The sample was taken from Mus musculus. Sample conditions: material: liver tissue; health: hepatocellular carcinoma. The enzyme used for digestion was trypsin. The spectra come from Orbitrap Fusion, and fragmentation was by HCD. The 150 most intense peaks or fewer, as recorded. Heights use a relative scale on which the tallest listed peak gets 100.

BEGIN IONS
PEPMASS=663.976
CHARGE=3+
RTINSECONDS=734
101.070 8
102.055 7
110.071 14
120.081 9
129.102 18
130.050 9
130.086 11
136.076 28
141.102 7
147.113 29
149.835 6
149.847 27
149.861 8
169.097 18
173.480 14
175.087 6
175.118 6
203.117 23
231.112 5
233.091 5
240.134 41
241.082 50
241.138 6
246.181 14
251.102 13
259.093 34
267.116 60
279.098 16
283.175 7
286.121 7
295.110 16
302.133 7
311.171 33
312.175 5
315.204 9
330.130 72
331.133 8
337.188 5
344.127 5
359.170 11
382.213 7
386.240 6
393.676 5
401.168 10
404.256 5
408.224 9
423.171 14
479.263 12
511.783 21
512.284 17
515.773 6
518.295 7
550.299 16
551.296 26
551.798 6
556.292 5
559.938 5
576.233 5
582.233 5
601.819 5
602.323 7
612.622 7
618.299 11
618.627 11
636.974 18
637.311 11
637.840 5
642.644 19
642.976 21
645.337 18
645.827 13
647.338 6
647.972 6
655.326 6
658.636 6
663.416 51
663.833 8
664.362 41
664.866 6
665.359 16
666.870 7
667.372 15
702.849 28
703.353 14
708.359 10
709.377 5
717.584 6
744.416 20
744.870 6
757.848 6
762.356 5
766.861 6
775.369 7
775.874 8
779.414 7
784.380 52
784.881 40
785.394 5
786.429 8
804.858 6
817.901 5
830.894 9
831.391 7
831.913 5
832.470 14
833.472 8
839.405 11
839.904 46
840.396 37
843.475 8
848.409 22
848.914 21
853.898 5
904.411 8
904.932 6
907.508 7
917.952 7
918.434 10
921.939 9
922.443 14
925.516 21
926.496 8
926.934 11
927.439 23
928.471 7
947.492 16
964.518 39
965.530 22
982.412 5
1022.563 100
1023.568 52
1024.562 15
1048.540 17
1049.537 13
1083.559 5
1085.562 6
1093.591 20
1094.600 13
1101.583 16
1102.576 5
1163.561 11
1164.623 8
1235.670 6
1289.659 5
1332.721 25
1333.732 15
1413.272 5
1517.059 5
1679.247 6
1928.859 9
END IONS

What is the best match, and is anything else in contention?
M[Oxidation]FQYDSTHGK[GG]FNGTVK
Reliability: 0.99

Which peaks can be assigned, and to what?
- imm Q, 101.070
- imm H, 110.071
- imm F, 120.081
- y1-H2O, 129.102
- y1-NH3, 130.086
- imm Y, 136.076
- y1, 147.113
- b2-CH4SO, 231.112
- y2, 246.181
- a2, 267.116
- b2, 295.110
- b3-CH4SO, 359.170
- y4-H2O, 386.240
- y4, 404.256
- b3, 423.171
- y5, 518.295
- y9++, 551.296
- y9++ isotope, 551.798
- y10++, 601.819
- parent-CH4SO+++, 642.644
- parent-CH4SO+++ isotope, 642.976
- y11++, 645.337
- y12++, 702.849
- y12++ isotope, 703.353
- y13-H2O++, 775.369
- y13-NH3++, 775.874
- y13++, 784.380
- y13++ isotope, 784.881
- y14-H2O++, 839.405
- y14-NH3++, 839.904
- y14++, 848.409
- y14++ isotope, 848.914
- y7, 907.508
- y15++, 921.939
- y15++ isotope, 922.443
- y8-NH3, 947.492
- y8, 964.518
- y8 isotope, 965.530
- y9, 1101.583
- y11, 1289.659